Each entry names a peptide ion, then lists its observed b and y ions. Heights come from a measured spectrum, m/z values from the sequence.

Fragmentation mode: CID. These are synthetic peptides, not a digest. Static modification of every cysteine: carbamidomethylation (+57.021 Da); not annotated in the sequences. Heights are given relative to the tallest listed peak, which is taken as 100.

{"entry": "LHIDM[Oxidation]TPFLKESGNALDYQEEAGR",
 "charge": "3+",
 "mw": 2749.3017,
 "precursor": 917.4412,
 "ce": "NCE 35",
 "mz": [281.135, 303.178, 345.164, 364.176, 364.234, 432.220, 479.261, 484.209, 486.236, 561.263, 576.270, 626.297, 633.291, 661.802, 671.347, 689.321, 705.318, 714.863, 727.344, 743.374, 800.395, 824.397, 833.887, 835.914, 852.385, 890.429, 892.456, 949.969, 963.963, 967.412, 971.466, 1012.490, 1031.501, 1063.013, 1080.496, 1084.550, 1095.530, 1136.531, 1151.533, 1194.045, 1212.645, 1224.573, 1250.587, 1260.092, 1265.576, 1288.602, 1319.116, 1322.597, 1341.687, 1409.629, 1485.741, 1538.672, 1599.784, 1666.767],
 "relInt": [1, 4, 2, 10, 10, 6, 6, 3, 8, 10, 4, 6, 2, 4, 8, 19, 1, 7, 19, 8, 11, 11, 15, 17, 42, 22, 20, 20, 7, 31, 9, 28, 9, 14, 24, 25, 6, 23, 16, 57, 5, 5, 100, 3, 7, 2, 4, 9, 2, 10, 1, 7, 1, 1],
 "label": ["y5²⁺", "y3", "y6²⁺", "b6²⁺", "b3", "y4", "b4", "y8²⁺", "b8²⁺", "y5", "y10²⁺", "b5", "y11²⁺", "y12²⁺", "b11²⁺", "y6", "y13²⁺", "b12²⁺", "b6", "b13²⁺", "b14²⁺", "b7", "y15²⁺", "b15²⁺", "y7", "y16²⁺", "b16²⁺", "b17²⁺", "y17²⁺", "y8", "b8", "y18²⁺", "b18²⁺", "y19²⁺", "y9", "b9", "b19²⁺", "y20²⁺", "y10", "y21²⁺", "b10", "b21²⁺", "y22²⁺", "b22²⁺", "y11", "b23²⁺", "y23²⁺", "y12", "b11", "y13", "b13", "y14", "b14", "y15"]}

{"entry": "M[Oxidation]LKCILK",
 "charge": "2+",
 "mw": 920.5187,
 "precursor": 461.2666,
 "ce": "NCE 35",
 "mz": [147.113, 260.197, 261.127, 267.159, 275.130, 331.207, 331.672, 373.281, 387.749, 388.214, 389.222, 533.312, 549.252, 661.407, 662.336, 774.491, 775.420],
 "relInt": [31, 24, 13, 4, 1, 13, 13, 7, 16, 7, 6, 70, 9, 81, 87, 9, 100],
 "label": ["y1", "y2", "b2", "y4²⁺", "b4²⁺", "y5²⁺", "b5²⁺", "y3", "y6²⁺", "b6²⁺", "b3", "y4", "b4", "y5", "b5", "y6", "b6"]}

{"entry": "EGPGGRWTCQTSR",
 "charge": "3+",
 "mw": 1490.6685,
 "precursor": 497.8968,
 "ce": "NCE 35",
 "mz": [175.119, 182.103, 187.071, 246.132, 262.151, 277.638, 284.124, 326.148, 341.146, 363.199, 376.671, 398.167, 421.201, 491.257, 547.762, 554.268, 565.246, 576.272, 604.783, 615.770, 651.288, 653.309, 659.286, 681.820, 740.347, 752.336, 841.395, 938.415, 1208.559],
 "relInt": [5, 1, 2, 5, 11, 3, 2, 20, 2, 32, 17, 8, 9, 62, 22, 3, 1, 100, 26, 3, 45, 16, 2, 5, 1, 14, 2, 1, 1],
 "label": ["y1", "y3²⁺", "b2", "y4²⁺", "y2", "b6²⁺", "b3", "y5²⁺", "b4", "y3", "y6²⁺", "b5", "b8²⁺", "y4", "y8²⁺", "b6", "b10²⁺", "y9²⁺", "y10²⁺", "b11²⁺", "y5", "y11²⁺", "b12²⁺", "y12²⁺", "b7", "y6", "b8", "y7", "y10"]}

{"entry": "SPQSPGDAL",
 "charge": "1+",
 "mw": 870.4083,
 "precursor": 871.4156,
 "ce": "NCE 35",
 "mz": [313.151, 318.166, 375.187, 400.183, 472.240, 497.235, 554.257, 559.272, 669.284, 687.331, 740.321, 784.384],
 "relInt": [5, 1, 1, 9, 100, 2, 2, 35, 36, 10, 28, 4],
 "label": ["b3", "y3", "y4", "b4", "y5", "b5", "b6", "y6", "b7", "y7", "b8", "y8"]}

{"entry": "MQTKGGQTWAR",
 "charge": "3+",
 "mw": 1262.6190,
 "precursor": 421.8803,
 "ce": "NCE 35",
 "mz": [175.119, 245.128, 246.156, 260.106, 267.145, 302.150, 331.174, 361.154, 366.179, 388.196, 416.703, 432.235, 452.243, 489.249, 502.767, 533.283, 545.261, 546.270, 566.797, 603.292, 661.342, 718.363, 731.350, 775.385, 832.398],
 "relInt": [2, 1, 3, 12, 2, 1, 1, 2, 3, 1, 31, 5, 3, 1, 100, 9, 1, 1, 50, 1, 1, 1, 1, 2, 1],
 "label": ["y1", "b4²⁺", "y2", "b2", "y4²⁺", "b6²⁺", "y5²⁺", "b3", "b7²⁺", "y7²⁺", "b8²⁺", "y3", "y8²⁺", "b4", "y9²⁺", "y4", "b10²⁺", "b5", "y10²⁺", "b6", "y5", "y6", "b7", "y7", "b8"]}

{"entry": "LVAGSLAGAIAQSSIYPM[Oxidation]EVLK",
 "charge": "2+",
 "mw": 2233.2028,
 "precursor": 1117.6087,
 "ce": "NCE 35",
 "mz": [341.218, 359.265, 428.250, 488.308, 541.334, 612.372, 635.343, 669.393, 691.355, 732.396, 740.430, 747.897, 783.416, 847.445, 853.514, 895.459, 903.987, 924.551, 947.503, 976.014, 1008.543, 1011.532, 1052.610, 1095.575, 1139.642, 1182.608, 1226.674, 1310.666, 1339.758, 1381.703, 1494.787, 1502.821, 1565.824, 1599.874, 1622.846, 1693.883, 1746.909, 1806.967, 1875.952, 1893.999, 1975.021],
 "relInt": [1, 1, 1, 1, 1, 3, 1, 5, 1, 80, 8, 1, 1, 1, 16, 100, 1, 10, 1, 1, 13, 4, 13, 24, 8, 29, 4, 21, 27, 47, 16, 42, 5, 1, 15, 7, 2, 1, 2, 1, 3],
 "label": ["b4", "y3", "b5", "y4", "b6", "b7", "y5", "b8", "y12²⁺", "y6", "b9", "y13²⁺", "y14²⁺", "y16²⁺", "b10", "y7", "y17²⁺", "b11", "y18²⁺", "y19²⁺", "y8", "y20²⁺", "b12", "y9", "b13", "y10", "b14", "y11", "b15", "y12", "y13", "b16", "y14", "b17", "y15", "y16", "b18", "y17", "b19", "y18", "b20"]}

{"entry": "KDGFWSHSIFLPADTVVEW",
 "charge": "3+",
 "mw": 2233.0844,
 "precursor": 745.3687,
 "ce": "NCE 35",
 "mz": [244.129, 301.151, 334.140, 361.169, 433.208, 448.219, 473.214, 529.756, 532.277, 603.291, 633.324, 634.298, 659.833, 721.330, 748.351, 757.388, 801.391, 819.388, 851.915, 858.389, 893.944, 901.449, 916.441, 945.421, 950.983, 967.478, 1015.505, 1029.525, 1053.502, 1058.505, 1176.594, 1205.574, 1289.678, 1318.658, 1376.710, 1415.711, 1601.775, 1786.880],
 "relInt": [1, 1, 4, 1, 2, 1, 1, 1, 1, 3, 2, 11, 15, 1, 1, 1, 2, 1, 3, 1, 1, 25, 5, 1, 77, 1, 100, 1, 1, 1, 1, 1, 1, 1, 1, 1, 1, 1],
 "label": ["b2", "b3", "y2", "b6²⁺", "y3", "b4", "b8²⁺", "b9²⁺", "y4", "b10²⁺", "y5", "b5", "b11²⁺", "b6", "y6", "y13²⁺", "b14²⁺", "y7", "b15²⁺", "b7", "y15²⁺", "b16²⁺", "y8", "b8", "b17²⁺", "y16²⁺", "b18²⁺", "y9", "y18²⁺", "b9", "y10", "b10", "y11", "b11", "y12", "b12", "b14", "y15"]}

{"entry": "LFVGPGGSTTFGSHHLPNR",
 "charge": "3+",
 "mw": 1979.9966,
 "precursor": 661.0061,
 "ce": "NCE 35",
 "mz": [250.153, 261.160, 289.162, 360.228, 386.215, 387.212, 417.250, 459.239, 499.299, 514.302, 571.324, 583.297, 628.345, 636.358, 673.330, 677.337, 705.847, 715.377, 734.358, 741.860, 773.417, 782.884, 798.402, 811.395, 816.425, 846.928, 860.449, 860.929, 903.950, 917.470, 917.473, 934.464, 1064.538, 1064.541, 1121.563, 1165.586, 1208.595, 1266.634, 1482.712],
 "relInt": [1, 22, 1, 7, 3, 2, 6, 1, 2, 3, 3, 3, 2, 7, 1, 1, 7, 2, 5, 2, 2, 73, 5, 100, 2, 4, 1, 98, 4, 1, 1, 12, 1, 1, 1, 1, 1, 1, 1],
 "label": ["y4²⁺", "b2", "y2", "b3", "y3", "y6²⁺", "b4", "y8²⁺", "y4", "b5", "b6", "y10²⁺", "b7", "y5", "b14²⁺", "y12²⁺", "y13²⁺", "b8", "y14²⁺", "b15²⁺", "y6", "y15²⁺", "b16²⁺", "y16²⁺", "b9", "b17²⁺", "y7", "y17²⁺", "b18²⁺", "y8", "b10", "y18²⁺", "y9", "b11", "b12", "y10", "b13", "y11", "b15"]}